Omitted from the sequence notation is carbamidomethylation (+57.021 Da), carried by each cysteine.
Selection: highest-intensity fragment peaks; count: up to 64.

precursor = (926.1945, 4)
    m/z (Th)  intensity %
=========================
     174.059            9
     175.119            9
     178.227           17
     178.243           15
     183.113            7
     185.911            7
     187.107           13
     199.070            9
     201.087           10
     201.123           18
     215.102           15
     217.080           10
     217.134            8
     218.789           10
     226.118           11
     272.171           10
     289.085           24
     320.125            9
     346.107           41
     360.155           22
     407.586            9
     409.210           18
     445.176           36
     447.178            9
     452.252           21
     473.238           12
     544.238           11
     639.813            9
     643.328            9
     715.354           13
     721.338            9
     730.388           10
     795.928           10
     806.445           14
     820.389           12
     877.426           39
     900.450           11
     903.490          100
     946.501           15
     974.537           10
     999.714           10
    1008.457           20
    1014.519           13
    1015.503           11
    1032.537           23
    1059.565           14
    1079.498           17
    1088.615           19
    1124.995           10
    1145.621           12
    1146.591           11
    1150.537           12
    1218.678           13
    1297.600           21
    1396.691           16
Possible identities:
1. [Acetyl]-MDGVAEFSEYVSETVDVPSPFDLLEPPTSGGFLK 60%
Measured neutral mass: 3700.749 Da
Peak identities:
m/z 806.45: y8
m/z 903.49: y9
m/z 452.25: y9++
m/z 1032.54: y10
m/z 1145.62: y11
m/z 174.06: b1
m/z 289.09: b2
m/z 346.11: b3
m/z 445.18: b4
m/z 1014.52: y10-H2O
m/z 1015.50: y10-NH3
m/z 360.16: internal PFD
m/z 473.24: internal PFDL
m/z 544.24: internal PSPFD

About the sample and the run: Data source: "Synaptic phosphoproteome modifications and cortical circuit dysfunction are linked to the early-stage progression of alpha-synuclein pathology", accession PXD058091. Species sampled: Mus musculus. Mice were injected in the cortex or striatum with mouse alpha-synuclein preformed fibrils (PFFs) or monomeric alpha-synuclein as control to model early synucleinopathy. Phosphoproteomics of sensorimotor cortex homogenates 3 months post-injection compares PFF- versus monomer-injected animals for each injection site. The enzyme used for digestion was trypsin. Instrument: Orbitrap Fusion Lumos; fragmentation: HCD.